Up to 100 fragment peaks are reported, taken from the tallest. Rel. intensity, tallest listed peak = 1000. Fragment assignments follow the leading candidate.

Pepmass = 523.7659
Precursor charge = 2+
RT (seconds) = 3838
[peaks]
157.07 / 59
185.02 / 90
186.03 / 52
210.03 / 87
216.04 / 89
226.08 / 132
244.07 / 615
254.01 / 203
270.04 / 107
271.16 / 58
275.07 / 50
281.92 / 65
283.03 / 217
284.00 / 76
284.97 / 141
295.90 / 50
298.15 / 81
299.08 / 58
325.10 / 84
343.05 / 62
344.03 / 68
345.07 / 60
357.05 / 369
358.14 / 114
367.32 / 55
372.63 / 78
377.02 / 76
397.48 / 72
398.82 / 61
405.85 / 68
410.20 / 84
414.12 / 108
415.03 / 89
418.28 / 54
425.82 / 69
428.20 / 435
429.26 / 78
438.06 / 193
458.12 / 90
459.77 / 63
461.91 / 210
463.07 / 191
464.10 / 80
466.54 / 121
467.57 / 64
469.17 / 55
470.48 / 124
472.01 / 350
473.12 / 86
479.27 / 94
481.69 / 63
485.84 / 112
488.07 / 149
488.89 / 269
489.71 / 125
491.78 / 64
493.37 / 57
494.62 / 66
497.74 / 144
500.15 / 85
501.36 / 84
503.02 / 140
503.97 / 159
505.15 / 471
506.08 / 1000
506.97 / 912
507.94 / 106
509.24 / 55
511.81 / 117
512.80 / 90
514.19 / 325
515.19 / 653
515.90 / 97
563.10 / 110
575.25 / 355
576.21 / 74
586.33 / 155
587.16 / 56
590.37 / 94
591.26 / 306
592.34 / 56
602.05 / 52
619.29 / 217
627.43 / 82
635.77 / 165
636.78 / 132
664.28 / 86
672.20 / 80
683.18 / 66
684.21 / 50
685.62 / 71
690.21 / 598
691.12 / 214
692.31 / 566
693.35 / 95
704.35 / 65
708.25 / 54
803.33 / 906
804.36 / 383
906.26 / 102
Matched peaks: 428.20 y4, 575.25 y5 +F, 690.21 y6 +D, 803.33 y7 +L, 244.07 b2 +NE, 357.05 b3 +L, 472.01 b4 +D, 619.29 b5 +F, 157.07 y1-H2O, 226.08 b2-H2O, 216.04 a2, 358.14 b3 M+1, 429.26 y4 M+1, 473.12 b4 M+1, 576.21 y5 M+1, 691.12 y6 M+1, 804.36 y7 M+1
Candidate sequences: {"NELDFPGVR": 0.95}
Mods: none | Monoisotopic mass: 1045.5193 Da | Error: -1.9 ppm | Observed mass: 1045.517 Da | Order not fixed by the main ion series: N1-E2, P6-R9

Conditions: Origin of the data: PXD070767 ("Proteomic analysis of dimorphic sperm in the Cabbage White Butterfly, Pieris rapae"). Species: Pieris rapae rapae. The study characterizes the sperm proteome of the Cabbage White butterfly, comparing fertilizing eupyrene sperm with anucleate apyrene sperm. Sperm morphs were separated by panning from wild-caught adult males, pooled three males per biological replicate (six per morph), and analyzed label-free with technical replicates. Experimental condition: health: wild-caught adult male. Proteins were digested with trypsin. Data were collected with CID fragmentation on Orbitrap Fusion Lumos. Expect fragment mass errors of up to 0.5 m/z.